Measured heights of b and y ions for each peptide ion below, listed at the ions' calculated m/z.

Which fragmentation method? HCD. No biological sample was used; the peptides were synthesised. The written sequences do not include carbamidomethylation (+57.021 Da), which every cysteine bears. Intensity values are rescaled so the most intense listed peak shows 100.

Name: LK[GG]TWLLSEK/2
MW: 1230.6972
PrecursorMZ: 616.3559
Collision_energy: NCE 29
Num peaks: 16
147.113 13 y1
276.155 8 y2
356.229 21 b2
363.187 34 y3
457.277 10 b3
476.271 22 y4
559.814 23 y8++
589.356 16 y5
643.356 4 b4
756.440 8 b5
775.435 23 y6
869.524 5 b6
876.483 100 y7
956.556 2 b7
1085.599 1 b8
1118.620 11 y8

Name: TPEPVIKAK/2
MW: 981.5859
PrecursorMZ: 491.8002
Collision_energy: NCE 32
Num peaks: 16
147.113 8 y1
199.108 51 b2
218.150 10 y2
328.150 23 b3
328.229 21 y6++
346.245 14 y3
441.276 42 y8++
459.329 11 y4
524.271 3 b5
558.397 6 y5
637.356 2 b6
655.450 100 y6
765.451 1 b7
784.493 17 y7
836.488 2 b8
881.545 5 y8

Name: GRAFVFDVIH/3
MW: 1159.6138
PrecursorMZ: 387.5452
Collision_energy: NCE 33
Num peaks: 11
156.077 100 y1
214.130 8 b2
269.161 25 y2
285.167 14 b3
368.229 6 y3
432.235 61 b4
483.256 14 y4
531.304 32 b5
630.325 7 y5
678.372 2 b6
793.399 2 b7

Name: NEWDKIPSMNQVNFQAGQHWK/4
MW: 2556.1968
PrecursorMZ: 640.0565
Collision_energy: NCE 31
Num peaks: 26
147.113 33 y1
219.115 6 y5+++
244.093 61 b2
333.192 35 y2
363.688 4 y6++
430.172 31 b3
470.251 22 y3
501.251 16 y8++
545.199 6 b4
591.283 17 y15+++
607.807 32 y10++
655.331 65 y5
671.836 5 y11++
673.294 9 b5
726.368 100 y6
728.858 22 y12++
786.378 57 b6
794.378 15 y13++
837.894 22 y14++
854.427 36 y7
886.420 91 y15++
942.962 8 y16++
970.463 7 b8
1001.495 38 y8
1115.538 56 y9
1214.607 8 y10

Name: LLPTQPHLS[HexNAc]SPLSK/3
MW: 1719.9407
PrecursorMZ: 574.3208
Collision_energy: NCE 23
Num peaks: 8
227.175 34 b2
584.814 1 y9++
648.843 1 y10++
699.367 2 y11++
747.894 100 y12++
804.436 1 y13++
821.425 1 y6
1168.621 2 y9

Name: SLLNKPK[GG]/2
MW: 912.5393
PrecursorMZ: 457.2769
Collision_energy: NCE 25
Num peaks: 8
201.123 56 b2
314.207 6 b3
357.219 21 y5++
358.208 31 y2
413.761 5 y6++
486.303 13 y3
600.346 59 y4
713.430 100 y5

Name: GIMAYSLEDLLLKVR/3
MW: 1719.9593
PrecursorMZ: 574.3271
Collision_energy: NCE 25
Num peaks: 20
171.113 17 b2
175.119 2 y1
274.187 2 y2
302.153 14 b3
373.190 7 b4
402.282 3 y3
493.306 3 y8++
515.366 3 y4
536.254 1 b5
549.848 8 y9++
593.364 30 y10++
628.450 2 y5
674.895 75 y11++
710.414 75 y12++
741.535 2 y6
775.934 100 y13++
856.561 3 y7
985.604 4 y8
1098.688 1 y9
1185.720 2 y10

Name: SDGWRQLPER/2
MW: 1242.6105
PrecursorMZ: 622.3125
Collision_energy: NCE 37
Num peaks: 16
175.119 36 y1
203.066 5 b2
260.088 2 b3
304.162 2 y2
399.733 2 y6++
401.214 22 y3
446.167 1 b4
492.772 1 y7++
514.298 10 y4
521.283 100 y8++
578.797 1 y9++
602.268 6 b5
642.357 17 y5
730.327 6 b6
843.411 10 b7
1069.506 7 b9

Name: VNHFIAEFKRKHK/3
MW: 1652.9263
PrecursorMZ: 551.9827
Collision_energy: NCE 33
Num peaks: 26
147.113 35 y1
214.119 17 b2
284.172 18 y2
348.735 3 y5++
351.178 41 b3
412.267 3 y3
422.269 20 y6++
486.791 3 y7++
498.246 14 b4
522.309 17 y8++
543.790 3 b9++
568.368 7 y4
578.851 37 y9++
611.330 4 b5
652.385 100 y10++
682.367 3 b6
685.888 8 b11++
696.463 7 y5
720.915 69 y11++
754.418 5 b12++
777.936 19 y12++
843.531 7 y6
972.574 4 y7
1043.611 10 y8
1156.695 7 y9
1303.763 2 y10